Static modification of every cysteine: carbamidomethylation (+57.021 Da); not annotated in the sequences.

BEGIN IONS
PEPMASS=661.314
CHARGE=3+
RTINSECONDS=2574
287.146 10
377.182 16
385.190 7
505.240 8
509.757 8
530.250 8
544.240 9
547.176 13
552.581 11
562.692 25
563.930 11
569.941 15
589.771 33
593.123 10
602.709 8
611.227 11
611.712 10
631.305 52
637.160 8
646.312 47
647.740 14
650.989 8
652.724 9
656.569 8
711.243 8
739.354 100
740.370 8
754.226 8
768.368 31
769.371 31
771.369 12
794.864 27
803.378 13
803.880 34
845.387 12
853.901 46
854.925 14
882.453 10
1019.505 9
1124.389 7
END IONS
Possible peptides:
1. AGFTQWLCHLHNEVNR | secure, 99%
Modifications: only the fixed ones
Share of listed intensity explained: 58%
Neutral mass: 1980.920 Da
Fragment assignments:
377.182: b_4+
505.240: b_5+
509.757: y_8++
589.771: y_9++
631.305: y_5+
646.312: y_10++
739.354: y_11++
768.368: y_6+
769.371: y_6+ M+1
794.864: y_12-NH3++
803.378: y_12++
845.387: y_13-NH3++
853.901: y_13++

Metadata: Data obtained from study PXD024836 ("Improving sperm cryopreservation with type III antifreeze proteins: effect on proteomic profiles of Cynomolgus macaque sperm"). Sample conditions: organism: Macaca fascicularis; material: sperm. Enzymatic digestion was performed using trypsin. Acquisition was done on timsTOF Pro.